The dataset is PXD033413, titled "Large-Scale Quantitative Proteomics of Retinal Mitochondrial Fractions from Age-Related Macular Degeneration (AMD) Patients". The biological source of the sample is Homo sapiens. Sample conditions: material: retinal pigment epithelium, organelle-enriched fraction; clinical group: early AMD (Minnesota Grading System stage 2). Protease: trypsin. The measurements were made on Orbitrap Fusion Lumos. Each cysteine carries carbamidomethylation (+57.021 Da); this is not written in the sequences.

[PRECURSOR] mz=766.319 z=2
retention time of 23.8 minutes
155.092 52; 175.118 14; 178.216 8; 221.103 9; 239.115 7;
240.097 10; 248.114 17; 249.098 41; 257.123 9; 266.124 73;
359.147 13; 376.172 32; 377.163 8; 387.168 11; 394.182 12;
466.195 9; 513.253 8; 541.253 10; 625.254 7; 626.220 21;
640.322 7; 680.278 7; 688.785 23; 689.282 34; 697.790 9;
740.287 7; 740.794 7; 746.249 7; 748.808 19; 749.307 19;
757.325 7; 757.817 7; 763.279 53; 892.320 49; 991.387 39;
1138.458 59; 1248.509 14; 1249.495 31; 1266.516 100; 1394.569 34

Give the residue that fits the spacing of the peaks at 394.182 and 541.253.
The interval measures 147.071 and matches phenylalanine (F), residue mass 147.068.

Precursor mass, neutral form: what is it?
1530.623 Da, where the mass equals 2 times (m/z − 1.00728).

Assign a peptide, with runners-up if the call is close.
HQQFVEHCCMR
How sure: confident, 99%

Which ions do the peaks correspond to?
175.12 -> y1+ | 626.22 -> y4+ | 763.28 -> y5+ | 892.32 -> y6+ | 991.39 -> y7+ | 1138.46 -> y8+ | 1266.52 -> y9+ | 1394.57 -> y10+ | 697.79 -> y10++ | 266.12 -> b2+ | 394.18 -> b3+ | 541.25 -> b4+ | 640.32 -> b5+ | 746.25 -> y5-NH3+ | 1248.51 -> y9-H2O+ | 1249.50 -> y9-NH3+ | 625.25 -> y9-NH3++ | 688.79 -> y10-H2O++ | 689.28 -> y10-NH3++ | 248.11 -> b2-H2O+ | 249.10 -> b2-NH3+ | 376.17 -> b3-H2O+ | 513.25 -> a4+ | 257.12 -> internal QQ

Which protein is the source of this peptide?
Rab effector MyRIP (MYRIP, Q8NFW9), residues 56 to 66.

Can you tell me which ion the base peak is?
The signal at m/z 1266.516 corresponds to y9+, namely the last 9 residues (QFVEHCCMR), charge 1+.

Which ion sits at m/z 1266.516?
The peak at m/z 1266.516 comes from y9+, that is, the last 9 residues (QFVEHCCMR), charge 1+.

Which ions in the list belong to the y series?
y1, y4, y5, y6, y7, y8, y9 and y10.